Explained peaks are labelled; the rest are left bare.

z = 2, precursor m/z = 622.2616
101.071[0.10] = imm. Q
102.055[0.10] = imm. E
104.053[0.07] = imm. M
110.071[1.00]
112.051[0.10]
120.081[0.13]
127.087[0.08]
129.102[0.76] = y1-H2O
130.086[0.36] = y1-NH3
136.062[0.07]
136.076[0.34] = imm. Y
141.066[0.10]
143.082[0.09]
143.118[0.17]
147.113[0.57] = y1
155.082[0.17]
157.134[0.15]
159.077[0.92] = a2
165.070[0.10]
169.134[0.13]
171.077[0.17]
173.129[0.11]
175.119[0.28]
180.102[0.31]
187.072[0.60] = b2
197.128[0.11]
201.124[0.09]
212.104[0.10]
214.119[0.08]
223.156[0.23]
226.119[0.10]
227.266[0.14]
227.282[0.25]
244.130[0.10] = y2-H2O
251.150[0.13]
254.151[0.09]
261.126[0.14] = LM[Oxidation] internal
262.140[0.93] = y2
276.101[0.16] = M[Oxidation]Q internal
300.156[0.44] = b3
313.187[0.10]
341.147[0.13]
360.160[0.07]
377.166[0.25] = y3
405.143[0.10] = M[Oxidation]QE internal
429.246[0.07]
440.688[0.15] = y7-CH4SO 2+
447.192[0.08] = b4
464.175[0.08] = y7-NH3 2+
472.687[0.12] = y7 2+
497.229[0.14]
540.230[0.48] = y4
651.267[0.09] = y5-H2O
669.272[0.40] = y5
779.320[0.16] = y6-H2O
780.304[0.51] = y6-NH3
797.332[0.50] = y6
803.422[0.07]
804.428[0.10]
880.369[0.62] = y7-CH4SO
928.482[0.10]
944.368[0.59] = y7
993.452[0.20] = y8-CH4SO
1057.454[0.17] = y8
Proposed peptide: DALM[Oxidation]QEYDDK
Certainty: 99%
Calculated monoisotopic mass: 1242.5074 Da | Share of listed intensity explained: 66% | Cleavages seen: 8 of 9 | Precursor neutral mass: 1242.509 Da

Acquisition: Proteolysis was carried out with trypsin. Fragmentation used: HCD.